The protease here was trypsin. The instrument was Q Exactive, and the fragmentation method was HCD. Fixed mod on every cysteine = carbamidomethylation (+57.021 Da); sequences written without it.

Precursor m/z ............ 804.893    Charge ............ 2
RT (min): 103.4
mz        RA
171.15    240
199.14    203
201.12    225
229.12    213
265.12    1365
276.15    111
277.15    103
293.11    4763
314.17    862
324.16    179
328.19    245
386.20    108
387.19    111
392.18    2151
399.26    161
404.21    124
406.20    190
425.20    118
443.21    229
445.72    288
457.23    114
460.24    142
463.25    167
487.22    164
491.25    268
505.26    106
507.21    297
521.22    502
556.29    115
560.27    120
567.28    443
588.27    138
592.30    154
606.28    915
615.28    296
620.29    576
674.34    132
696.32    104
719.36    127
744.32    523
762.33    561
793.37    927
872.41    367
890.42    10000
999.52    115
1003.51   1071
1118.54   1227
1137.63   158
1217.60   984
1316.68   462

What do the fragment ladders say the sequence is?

The neutral mass of the precursor (m/z 804.893, 2+) is 1607.771 Da.

y ladder from the C-terminus, baseline water + proton = 19.018:
y2 276.15: +257.13 = a gap that could be A + W, or E + K, or R + T
y3 404.21: +128.06 = Q
y4 567.28: +163.07 = Y
y5 696.32: +129.04 = E
y6 793.37: +97.05 = P
y7 890.42: +97.05 = P
y8 1003.51: +113.09 = L/I
y9 1118.54: +115.03 = D
y10 1217.60: +99.06 = V
y11 1316.68: +99.08 = V
MH+ exceeds the last y ion by 292.10, corresponding to a gap that could be E + Y

b series from the N-terminal end, starting value H+ (1.007):
b2 293.11: +292.10 = a gap that could be E + Y
b3 392.18: +99.07 = V
b4 491.25: +99.07 = V
b5 606.28: +115.03 = D
b6 719.36: +113.08 = L/I

Putting the steps together: (292.10 Da)VVDLPPEYQ(257.13 Da). This is not a full sequence. L = Leu or Ile.

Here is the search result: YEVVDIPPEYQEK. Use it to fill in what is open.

Gap 292.10 -> YE (292.106)
Gap 257.13 -> EK (257.138)
The peptide's calculated mass is 1607.772 Da.

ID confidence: firm
Ions assigned: 171.15 (internal VV-CO) | 199.14 (internal VV) | 201.12 (internal EV-CO) | 229.12 (internal EV) | 265.12 (a(2)) | 276.15 (y(2)) | 293.11 (b(2)) | 314.17 (internal VVD) | 324.16 (internal PPE) | 328.19 (internal EVV) | 386.20 (y(3)-H2O) | 387.19 (y(3)-NH3) | 392.18 (b(3)) | 404.21 (y(3)) | 443.21 (internal EVVD) | 445.72 (y(7)++) | 463.25 (a(4)) | 487.22 (internal PPEY) | 491.25 (b(4)) | 567.28 (y(4)) | 588.27 (b(5)-H2O) | 606.28 (b(5)) | 615.28 (internal PPEYQ) | 696.32 (y(5)) | 719.36 (b(6)) | 744.32 (internal PPEYQE) | 793.37 (y(6)) | 872.41 (y(7)-H2O) | 890.42 (y(7)) | 1003.51 (y(8)) | 1118.54 (y(9)) | 1217.60 (y(10)) | 1316.68 (y(11))